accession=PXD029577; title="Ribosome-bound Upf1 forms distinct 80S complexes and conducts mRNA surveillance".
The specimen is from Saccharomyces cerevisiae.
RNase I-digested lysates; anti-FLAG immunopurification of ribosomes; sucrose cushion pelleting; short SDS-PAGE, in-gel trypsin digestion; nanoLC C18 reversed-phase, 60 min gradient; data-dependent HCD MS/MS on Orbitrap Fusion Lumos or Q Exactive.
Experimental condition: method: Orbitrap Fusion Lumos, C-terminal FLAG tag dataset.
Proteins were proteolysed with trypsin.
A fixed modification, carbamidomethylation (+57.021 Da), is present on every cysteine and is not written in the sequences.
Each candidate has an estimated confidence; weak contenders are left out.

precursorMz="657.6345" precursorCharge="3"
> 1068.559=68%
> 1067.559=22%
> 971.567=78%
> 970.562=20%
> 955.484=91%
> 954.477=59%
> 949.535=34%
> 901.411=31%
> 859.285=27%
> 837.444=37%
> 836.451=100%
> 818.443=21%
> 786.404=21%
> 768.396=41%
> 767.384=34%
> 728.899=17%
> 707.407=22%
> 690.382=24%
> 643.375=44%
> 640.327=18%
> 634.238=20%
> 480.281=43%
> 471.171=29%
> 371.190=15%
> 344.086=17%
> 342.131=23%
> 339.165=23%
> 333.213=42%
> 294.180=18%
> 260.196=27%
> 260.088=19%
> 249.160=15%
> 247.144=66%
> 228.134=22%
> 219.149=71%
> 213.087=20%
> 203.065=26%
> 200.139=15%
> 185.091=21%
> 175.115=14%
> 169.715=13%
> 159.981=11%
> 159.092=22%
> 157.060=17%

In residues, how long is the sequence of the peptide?
The peptide is 17 residues long.

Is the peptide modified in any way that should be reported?
Negative.

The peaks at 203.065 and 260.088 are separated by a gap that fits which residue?
Delta = 57.023; match: glycine (G) (residue mass 57.021).

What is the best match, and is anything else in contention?
SDGEPDEEYIEQVFSVK, 99%

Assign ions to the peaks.
y3 +SVK at 333.213, y4 +F at 480.281, y6 +QV at 707.407, y7 +E at 836.451, y8 +I at 949.535, b2 +SD at 203.065, b3 +G at 260.088, y6-NH3 at 690.382, y7-H2O at 818.443, internal EPD at 342.131, internal IEQ at 371.190, internal EPDE at 471.171, internal PDEEY at 634.238

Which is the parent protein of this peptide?
Nucleoporin NUP85 (NUP85, P46673), residues 215 to 231.

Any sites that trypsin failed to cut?
There are none.

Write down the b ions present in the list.
b2 and b3.

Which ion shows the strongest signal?
Assignment for m/z 836.451: y7, i.e. the last 7 residues (EQVFSVK), charge 1+.